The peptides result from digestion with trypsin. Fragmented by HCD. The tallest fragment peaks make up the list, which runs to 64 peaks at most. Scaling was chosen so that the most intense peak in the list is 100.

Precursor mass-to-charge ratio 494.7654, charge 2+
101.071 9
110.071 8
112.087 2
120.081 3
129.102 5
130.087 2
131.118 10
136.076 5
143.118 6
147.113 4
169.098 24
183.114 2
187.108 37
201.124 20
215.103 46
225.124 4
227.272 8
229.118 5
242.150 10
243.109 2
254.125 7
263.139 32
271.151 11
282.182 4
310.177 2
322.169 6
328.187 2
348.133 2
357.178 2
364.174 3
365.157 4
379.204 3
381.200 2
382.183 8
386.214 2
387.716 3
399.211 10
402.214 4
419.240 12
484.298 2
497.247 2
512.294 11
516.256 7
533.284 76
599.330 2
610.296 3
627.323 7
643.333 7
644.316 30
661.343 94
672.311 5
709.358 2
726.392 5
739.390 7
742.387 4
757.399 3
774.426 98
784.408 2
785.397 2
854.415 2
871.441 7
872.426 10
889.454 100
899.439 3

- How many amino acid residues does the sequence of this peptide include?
  The peptide is 8 residues long.

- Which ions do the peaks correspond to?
  263.139: y2 +PF; 419.240: y3 +R; 533.284: y4 +N; 661.343: y5 +Q; 774.426: y6 +L; 387.716: y6++; 889.454: y7 +D; 215.103: b2 +VD; 328.187: b3 +L; 726.392: b6 +QNR; 402.214: y3-NH3; 516.256: y4-NH3; 644.316: y5-NH3; 757.399: y6-NH3; 379.204: y6-NH3++; 871.441: y7-H2O; 872.426: y7-NH3; 310.177: b3-H2O; 709.358: b6-NH3; 187.108: a2; 201.124: internal DL-CO; 229.118: internal DL; 242.150: internal LQ; 243.109: internal QN; 271.151: internal NR; 357.178: internal DLQ; 399.211: internal QNR; 512.294: internal LQNR; 101.071: imm Q; 112.087: imm R-NH3; 120.081: imm F

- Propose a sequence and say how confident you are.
  VDLQNRPF
Confidence: 0.99